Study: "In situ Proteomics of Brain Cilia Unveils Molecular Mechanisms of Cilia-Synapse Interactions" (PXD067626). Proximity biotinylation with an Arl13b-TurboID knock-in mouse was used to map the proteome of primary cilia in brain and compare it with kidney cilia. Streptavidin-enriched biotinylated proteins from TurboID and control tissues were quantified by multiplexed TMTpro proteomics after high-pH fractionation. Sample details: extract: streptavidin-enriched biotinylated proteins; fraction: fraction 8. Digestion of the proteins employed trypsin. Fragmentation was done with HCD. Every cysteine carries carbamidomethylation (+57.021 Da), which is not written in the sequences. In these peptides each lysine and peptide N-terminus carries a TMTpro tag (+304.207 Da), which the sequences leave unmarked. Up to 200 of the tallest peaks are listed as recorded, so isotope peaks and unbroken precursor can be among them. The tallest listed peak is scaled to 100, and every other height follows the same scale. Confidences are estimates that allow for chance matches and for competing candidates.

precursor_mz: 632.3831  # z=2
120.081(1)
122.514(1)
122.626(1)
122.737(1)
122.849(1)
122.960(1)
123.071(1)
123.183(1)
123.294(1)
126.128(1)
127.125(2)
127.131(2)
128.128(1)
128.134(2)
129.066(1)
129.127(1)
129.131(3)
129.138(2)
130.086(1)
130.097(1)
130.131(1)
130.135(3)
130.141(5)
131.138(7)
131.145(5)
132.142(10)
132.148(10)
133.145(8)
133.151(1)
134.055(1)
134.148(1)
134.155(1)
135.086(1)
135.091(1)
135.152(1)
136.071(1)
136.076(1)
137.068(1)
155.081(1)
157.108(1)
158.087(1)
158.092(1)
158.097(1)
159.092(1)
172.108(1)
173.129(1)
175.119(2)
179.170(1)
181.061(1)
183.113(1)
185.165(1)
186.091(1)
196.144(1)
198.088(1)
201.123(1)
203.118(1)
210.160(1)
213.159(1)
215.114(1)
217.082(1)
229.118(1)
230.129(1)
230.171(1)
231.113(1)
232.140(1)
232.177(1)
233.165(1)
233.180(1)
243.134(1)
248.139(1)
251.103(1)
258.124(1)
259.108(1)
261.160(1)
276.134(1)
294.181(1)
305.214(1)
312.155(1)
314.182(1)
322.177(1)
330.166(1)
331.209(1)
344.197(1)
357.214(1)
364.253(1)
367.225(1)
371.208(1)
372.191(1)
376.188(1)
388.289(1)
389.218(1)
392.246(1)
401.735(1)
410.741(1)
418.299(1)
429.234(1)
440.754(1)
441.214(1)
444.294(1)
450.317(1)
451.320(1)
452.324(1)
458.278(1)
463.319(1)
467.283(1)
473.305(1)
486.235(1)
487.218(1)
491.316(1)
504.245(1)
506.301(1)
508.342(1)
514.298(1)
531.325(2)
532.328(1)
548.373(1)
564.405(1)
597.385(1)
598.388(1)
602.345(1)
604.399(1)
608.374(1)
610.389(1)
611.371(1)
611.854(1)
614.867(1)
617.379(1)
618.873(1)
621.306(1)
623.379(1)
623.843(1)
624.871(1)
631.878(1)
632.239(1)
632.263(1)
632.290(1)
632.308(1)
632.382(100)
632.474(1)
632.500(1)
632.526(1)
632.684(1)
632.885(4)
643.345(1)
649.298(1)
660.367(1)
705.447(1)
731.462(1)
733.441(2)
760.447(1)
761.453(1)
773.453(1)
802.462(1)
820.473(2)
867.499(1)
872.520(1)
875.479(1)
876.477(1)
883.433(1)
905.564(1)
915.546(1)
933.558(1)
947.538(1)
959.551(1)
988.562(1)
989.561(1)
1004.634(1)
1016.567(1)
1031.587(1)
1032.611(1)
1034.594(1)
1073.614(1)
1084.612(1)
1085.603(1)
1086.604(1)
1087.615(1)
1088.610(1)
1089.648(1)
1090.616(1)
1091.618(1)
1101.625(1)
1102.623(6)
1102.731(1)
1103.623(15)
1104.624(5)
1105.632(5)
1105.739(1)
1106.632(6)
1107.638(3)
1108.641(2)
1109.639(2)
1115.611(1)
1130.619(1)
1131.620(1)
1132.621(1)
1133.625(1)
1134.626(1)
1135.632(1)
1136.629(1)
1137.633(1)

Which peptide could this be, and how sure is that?
SVLESLVGR [high, 99%]

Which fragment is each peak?
632.382,prec^2+
132.142,tag reporter
132.148,tag reporter
133.145,tag reporter
131.138,tag reporter
130.141,tag reporter
131.145,tag reporter
130.135,tag reporter
129.131,tag reporter
531.325,y5
127.131,tag reporter
129.138,tag reporter
733.441,b4
820.473,b5
127.125,tag reporter
175.119,y1
128.134,tag reporter
933.558,b6
623.379,prec-18^2+
128.128,tag reporter
135.152,tag reporter
134.155,tag reporter
134.148,tag reporter
392.246,b1
802.462,b5-18
133.151,tag reporter
604.399,b3
872.520,y8
491.316,b2
773.453,y7
126.128,tag reporter
158.092,y1-17
215.114,y2-17
915.546,b6-18
1089.648,b8
314.182,y3-17
305.214,tag ion
232.140,y2
331.209,y3
660.367,y6
905.564,a6
705.447,a4
322.177,y6-17^2+
444.294,y4
129.127,tag reporter
157.108,y1-18
643.345,y6-17
330.166,int. LES
130.131,tag reporter
532.328,y5 13C
364.253,a1
463.319,a2
312.155,int. LES-18
514.298,y5-17
473.305,b2-18
357.214,int. SLVG
429.234,int. VLES

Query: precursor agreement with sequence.
Calculated m/z 632.3832 implies an error of -0.2 ppm.

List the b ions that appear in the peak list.
b1, b2, b3, b4, b5, b6 and b8.

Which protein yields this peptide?
Dynamin-1-like protein (Dnm1l, Q8K1M6), residues 40 to 48.

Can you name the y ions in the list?
y1, y2, y3, y4, y5, y6, y7 and y8.